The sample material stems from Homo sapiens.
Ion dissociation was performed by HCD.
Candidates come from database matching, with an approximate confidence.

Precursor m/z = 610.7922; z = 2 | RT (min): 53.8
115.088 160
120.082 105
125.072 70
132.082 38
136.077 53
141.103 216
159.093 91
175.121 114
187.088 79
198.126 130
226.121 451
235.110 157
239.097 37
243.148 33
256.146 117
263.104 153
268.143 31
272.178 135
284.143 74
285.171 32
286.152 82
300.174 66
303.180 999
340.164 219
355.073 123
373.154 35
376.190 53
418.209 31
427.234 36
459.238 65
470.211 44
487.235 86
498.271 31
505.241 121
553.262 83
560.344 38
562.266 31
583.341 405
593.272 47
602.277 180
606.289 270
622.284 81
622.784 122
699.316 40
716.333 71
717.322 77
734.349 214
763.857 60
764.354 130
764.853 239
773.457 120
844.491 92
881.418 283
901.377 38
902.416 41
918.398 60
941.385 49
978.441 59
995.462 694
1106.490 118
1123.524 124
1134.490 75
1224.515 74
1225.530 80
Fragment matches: 120.082 is immonium F | 175.121 is y1 | 198.126 is a2 | 226.121 is b2 | 285.171 is y2-H2O | 286.152 is y2-NH3 | 303.180 is y2 | 340.164 is b3 | 418.209 is y3 | 459.238 is a4 | 470.211 is b4-NH3 | 487.235 is b4 | 505.241 is y4 | 553.262 is y9-H2O++ | 562.266 is y9++ | 602.277 is p-NH3++ | 606.289 is y5 | 699.316 is b6-NH3 | 717.322 is y6-NH3 | 734.349 is y6 | 881.418 is y7 | 901.377 is b8-NH3 | 918.398 is b8 | 978.441 is y8-NH3 | 995.462 is y8 | 1106.490 is y9-NH3 | 1123.524 is y9
Candidate sequences:
* PQNFQTSDQR - 99%
PTMs: none | Calculated monoisotopic mass: 1219.5582 Da | Mass error: +9.6 ppm | Protein: Beta-hexosaminidase subunit alpha (HEXA, P06865) | Location: 27-36 | Taxon: Homo sapiens | Observed mass: 1219.570 Da | Order not shown by the fragments: none